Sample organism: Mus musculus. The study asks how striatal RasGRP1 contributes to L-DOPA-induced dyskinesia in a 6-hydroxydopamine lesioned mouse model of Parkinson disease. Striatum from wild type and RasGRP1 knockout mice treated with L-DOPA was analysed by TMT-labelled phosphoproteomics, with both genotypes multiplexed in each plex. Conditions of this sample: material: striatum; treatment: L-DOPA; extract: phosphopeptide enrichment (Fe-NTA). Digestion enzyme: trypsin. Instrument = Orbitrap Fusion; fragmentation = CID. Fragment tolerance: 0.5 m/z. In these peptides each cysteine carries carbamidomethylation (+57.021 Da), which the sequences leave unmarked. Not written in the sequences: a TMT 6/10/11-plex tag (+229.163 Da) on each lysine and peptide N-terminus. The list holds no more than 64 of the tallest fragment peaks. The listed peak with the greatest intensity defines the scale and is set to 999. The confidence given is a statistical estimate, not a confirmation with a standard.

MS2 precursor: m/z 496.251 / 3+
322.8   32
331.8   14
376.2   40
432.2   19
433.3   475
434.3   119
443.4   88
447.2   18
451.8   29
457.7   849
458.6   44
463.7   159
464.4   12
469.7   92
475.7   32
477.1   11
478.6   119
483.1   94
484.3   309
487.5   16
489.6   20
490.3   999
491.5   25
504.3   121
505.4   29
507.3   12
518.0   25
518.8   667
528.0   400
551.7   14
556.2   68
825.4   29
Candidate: APS(ph)MEGTAGK
Match confidence: more likely than not, 80%
Alternative assignments: APSMEGT(ph)AGK (less likely, 10%)
Taxon: Mus musculus
Observed mass: 1485.731 Da
Fragment annotation for the first candidate:
322.8 → y5-H2O++
376.2 → y1
433.3 → y2
434.3 → y2 M+1
443.4 → b7-H3PO4++
463.7 → parent-H3PO4+++
478.6 → b8-H3PO4++
483.1 → b7-H2O++
490.3 → parent-H2O+++
504.3 → y3
505.4 → y3 M+1
518.8 → b8-H2O++
528.0 → b8++
556.2 → b9++
825.4 → b5